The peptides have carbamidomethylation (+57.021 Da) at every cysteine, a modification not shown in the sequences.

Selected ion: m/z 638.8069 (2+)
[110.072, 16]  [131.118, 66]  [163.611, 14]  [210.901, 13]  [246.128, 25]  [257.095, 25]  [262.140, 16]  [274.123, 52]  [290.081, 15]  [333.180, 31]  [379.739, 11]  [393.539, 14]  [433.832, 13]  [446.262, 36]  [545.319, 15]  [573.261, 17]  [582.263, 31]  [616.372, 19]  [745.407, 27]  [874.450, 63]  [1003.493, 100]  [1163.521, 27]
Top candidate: LCEEEAVIADK (firm, 99%)
Formula: C53H89N13O21S
Calculated monoisotopic mass: 1275.6017 Da
Explained intensity: 73%
Bonds covered: 9 of 10
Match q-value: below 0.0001
Protein match: Dystonin (DST, Q03001)
Residues: 1195-1205
Organism: Homo sapiens
Observed mass: 1275.599 Da
Assignments: {"246.128": "a(2)", "262.140": "y(2)", "274.123": "b(2)", "290.081": "int CE", "333.180": "y(3)", "446.262": "y(4)", "545.319": "y(5)", "573.261": "y(10)-H2O 2+", "582.263": "y(10) 2+", "616.372": "y(6)", "745.407": "y(7)", "874.450": "y(8)", "1003.493": "y(9)", "1163.521": "y(10)"}

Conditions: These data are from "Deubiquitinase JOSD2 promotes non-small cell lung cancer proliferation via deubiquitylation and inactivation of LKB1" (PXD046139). Derived from Homo sapiens. Conditions of this sample: material: cell lysate affinity pull-down. Peptides were generated by digestion with trypsin. Instrument used: Q Exactive Plus. Fragmentation used: HCD.